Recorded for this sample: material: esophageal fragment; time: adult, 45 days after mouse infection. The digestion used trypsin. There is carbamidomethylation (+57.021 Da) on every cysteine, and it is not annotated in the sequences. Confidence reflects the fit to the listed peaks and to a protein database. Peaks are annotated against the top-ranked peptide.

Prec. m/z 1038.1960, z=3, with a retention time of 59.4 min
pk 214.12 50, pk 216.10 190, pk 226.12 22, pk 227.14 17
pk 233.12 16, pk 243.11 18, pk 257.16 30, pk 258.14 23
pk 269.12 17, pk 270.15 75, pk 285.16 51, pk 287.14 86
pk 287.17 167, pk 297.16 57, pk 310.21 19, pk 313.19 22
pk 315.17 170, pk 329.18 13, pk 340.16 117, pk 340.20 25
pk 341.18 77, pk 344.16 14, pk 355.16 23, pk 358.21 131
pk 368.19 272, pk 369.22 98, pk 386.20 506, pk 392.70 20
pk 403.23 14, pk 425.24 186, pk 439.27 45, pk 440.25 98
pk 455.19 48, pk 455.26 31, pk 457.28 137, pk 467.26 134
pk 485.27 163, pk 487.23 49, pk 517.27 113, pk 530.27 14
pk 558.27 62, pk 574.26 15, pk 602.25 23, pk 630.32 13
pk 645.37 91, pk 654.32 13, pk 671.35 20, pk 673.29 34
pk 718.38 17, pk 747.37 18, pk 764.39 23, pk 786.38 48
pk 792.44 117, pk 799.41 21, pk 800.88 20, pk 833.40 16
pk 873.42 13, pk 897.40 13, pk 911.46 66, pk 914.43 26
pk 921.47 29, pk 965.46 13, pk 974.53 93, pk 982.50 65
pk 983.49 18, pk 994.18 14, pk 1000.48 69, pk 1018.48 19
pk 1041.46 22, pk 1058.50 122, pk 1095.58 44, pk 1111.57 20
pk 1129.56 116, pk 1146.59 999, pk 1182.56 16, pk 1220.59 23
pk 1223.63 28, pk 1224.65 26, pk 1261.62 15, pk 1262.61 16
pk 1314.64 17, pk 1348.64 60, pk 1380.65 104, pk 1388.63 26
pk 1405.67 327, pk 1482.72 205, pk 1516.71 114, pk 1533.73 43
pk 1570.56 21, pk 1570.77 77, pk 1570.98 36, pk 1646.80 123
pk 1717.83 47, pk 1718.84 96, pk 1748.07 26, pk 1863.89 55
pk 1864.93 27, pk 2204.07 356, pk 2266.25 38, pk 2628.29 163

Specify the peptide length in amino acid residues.
Number of residues: 29.

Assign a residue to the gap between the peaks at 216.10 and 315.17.
The residue mass of valine (V) is 99.07, which matches the gap of 99.07.

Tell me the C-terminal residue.
Lysine [K].

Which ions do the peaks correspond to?
y9+ = 1146.59; b5+ = 386.20; y19+ = 2204.07; y12+ = 1405.67; b5-H2O+ = 368.19; b3+ = 216.10; int(PLVD) = 425.24; b4+ = 315.17; a4+ = 287.17; y23+ = 2628.29; b6+ = 485.27; a6+ = 457.28; b6-H2O+ = 467.26; a5+ = 358.21; y14+ = 1646.80; y6+ = 792.44; int(PNQ) = 340.16; y9-NH3+ = 1129.56; y13-NH3+ = 1516.71; y4+ = 517.27; y5+ = 645.37; int(PNQFA) = 558.27; y11+ = 1348.64; b4-H2O+ = 297.16; int(GGVA) = 285.16; int(GGV) = 214.12; int(PNQF) = 487.23; int(DPNQ) = 455.19; y13+ = 1533.73; y2-H2O+ = 257.16; y7+ = 921.47; y16+ = 1864.93; y12-NH3+ = 1388.63; y2-NH3+ = 258.14; int(PQE) = 355.16; int(PQ) = 226.12; int(ALQ) = 313.19; int(PNQFAL) = 671.35; int(VPL) = 310.21; int(NQ) = 243.11; y23++ = 1314.64; y10+ isotope = 1262.61; y10+ = 1261.62; y3+ = 403.23; int(PQEFK) = 630.32

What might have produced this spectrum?
TGGVAVPLVDPNQFALQGSDPQEFKNQQK, probability 0.99

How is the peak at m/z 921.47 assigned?
The signal at m/z 921.47 corresponds to y7+, namely the last 7 residues (EFKNQQK), charge 1+.

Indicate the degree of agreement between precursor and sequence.
Computed m/z 1038.1948, giving +1.2 ppm error.

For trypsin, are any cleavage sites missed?
1 left uncut: after K25.